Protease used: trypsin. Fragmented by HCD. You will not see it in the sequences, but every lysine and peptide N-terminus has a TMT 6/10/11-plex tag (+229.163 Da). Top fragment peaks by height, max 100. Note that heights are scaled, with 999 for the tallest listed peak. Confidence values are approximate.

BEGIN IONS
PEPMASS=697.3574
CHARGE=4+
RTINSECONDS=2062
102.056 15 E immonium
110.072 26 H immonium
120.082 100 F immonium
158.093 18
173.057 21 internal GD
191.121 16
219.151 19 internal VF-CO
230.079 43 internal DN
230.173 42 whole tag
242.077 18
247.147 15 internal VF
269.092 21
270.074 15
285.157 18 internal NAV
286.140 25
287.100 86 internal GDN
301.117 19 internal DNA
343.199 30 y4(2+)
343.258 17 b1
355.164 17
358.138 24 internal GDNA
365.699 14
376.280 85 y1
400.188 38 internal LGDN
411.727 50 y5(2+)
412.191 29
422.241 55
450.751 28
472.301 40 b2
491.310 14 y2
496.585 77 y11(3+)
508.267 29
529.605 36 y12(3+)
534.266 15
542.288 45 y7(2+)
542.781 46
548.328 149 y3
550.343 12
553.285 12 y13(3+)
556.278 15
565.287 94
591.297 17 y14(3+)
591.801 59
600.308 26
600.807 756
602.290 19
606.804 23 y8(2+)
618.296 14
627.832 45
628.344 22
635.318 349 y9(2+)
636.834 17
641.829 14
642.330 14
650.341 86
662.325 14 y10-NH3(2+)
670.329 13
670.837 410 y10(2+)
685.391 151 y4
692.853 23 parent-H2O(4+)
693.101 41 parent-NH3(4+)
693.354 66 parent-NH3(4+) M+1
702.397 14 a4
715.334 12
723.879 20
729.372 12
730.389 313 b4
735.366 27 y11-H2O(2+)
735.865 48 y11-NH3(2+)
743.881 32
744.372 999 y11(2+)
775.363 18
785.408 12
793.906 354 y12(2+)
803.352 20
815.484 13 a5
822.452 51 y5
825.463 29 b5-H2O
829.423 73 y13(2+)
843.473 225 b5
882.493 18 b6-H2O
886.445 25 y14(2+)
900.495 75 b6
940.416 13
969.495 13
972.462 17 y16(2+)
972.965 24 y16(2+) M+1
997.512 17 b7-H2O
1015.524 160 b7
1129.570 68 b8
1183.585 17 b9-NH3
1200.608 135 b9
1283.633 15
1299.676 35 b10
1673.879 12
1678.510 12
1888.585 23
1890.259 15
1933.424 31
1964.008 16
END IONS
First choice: IEEELGDNAVFAGENFHHGDK
Certainty: 99%
Alternatives: none
Elemental formula: C117[13C]8H186N30[15N]2O40 | Theoretical neutral mass: 2785.3713 Da | Mass error: +10.5 ppm | Intensity explained: 73% | Backbone bonds with an ion: 18 of 20 | Residues the ladder does not order: N15-F16